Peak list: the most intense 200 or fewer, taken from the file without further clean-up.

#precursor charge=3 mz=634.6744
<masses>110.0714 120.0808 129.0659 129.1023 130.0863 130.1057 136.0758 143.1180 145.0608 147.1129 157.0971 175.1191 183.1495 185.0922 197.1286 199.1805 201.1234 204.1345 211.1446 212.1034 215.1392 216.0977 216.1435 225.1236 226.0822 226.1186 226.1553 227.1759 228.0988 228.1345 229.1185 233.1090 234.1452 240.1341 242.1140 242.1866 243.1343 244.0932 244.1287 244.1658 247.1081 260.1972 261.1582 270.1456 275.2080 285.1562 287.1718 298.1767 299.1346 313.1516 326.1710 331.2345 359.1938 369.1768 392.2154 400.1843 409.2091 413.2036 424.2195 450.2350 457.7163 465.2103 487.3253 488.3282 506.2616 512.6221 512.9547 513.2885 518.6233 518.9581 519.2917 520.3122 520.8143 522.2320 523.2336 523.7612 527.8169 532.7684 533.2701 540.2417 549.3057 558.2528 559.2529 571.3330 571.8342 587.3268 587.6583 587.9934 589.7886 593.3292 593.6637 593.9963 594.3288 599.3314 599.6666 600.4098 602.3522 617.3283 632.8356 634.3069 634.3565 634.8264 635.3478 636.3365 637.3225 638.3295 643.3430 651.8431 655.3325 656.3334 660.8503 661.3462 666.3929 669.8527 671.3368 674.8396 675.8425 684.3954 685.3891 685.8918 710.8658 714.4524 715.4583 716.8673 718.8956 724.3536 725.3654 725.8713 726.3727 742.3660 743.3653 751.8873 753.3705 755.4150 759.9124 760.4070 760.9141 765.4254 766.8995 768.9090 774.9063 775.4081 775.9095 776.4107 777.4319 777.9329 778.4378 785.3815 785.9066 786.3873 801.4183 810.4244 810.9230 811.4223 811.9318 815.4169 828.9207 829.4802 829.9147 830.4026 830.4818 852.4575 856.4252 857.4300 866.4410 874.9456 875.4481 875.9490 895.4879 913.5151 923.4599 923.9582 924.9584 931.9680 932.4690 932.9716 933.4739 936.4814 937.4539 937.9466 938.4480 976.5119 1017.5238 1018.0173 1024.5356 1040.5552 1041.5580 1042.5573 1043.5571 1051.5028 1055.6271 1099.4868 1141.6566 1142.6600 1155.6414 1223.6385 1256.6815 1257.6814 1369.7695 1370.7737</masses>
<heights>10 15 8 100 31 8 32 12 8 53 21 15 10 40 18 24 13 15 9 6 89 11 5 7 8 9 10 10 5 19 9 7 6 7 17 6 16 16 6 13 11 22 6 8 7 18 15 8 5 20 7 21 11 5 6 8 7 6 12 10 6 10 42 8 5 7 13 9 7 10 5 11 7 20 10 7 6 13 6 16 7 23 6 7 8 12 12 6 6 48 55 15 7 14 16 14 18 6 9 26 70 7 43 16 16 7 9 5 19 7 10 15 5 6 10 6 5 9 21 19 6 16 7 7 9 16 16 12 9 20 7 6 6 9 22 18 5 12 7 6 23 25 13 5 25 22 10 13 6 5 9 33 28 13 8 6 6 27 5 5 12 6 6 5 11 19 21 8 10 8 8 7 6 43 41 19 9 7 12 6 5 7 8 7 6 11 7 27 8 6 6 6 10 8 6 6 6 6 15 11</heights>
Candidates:
1. [Acetyl]-EITM[Oxidation]LDSPKDNIGVALK - 0.90
Molecular formula: C82H140N20O29S; Precursor neutral mass: 1901.001 Da
Ion assignments:
- 147.1129: y1
- 260.1972: y2
- 331.2345: y3
- 487.3253: y5
- 244.1658: y5(2+)
- 600.4098: y6
- 714.4524: y7
- 829.4802: y8
- 527.8169: y10(2+)
- 1141.6566: y11
- 571.3330: y11(2+)
- 1256.6815: y12
- 1369.7695: y13
- 685.3891: y13(2+)
- 129.1023: y1-H2O
- 130.0863: y1-NH3
- 242.1866: y2-H2O
- 130.1057: y1-H2O iso1
- 488.3282: y5 iso1
- 571.8342: y11(2+) iso1
- 685.8918: y13(2+) iso1
- 715.4583: y7 iso1
- 830.4818: y8 iso1
- 1142.6600: y11 iso1
- 1257.6814: y12 iso1
- 1370.7737: y13 iso1

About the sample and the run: Taxon: Borreliella burgdorferi.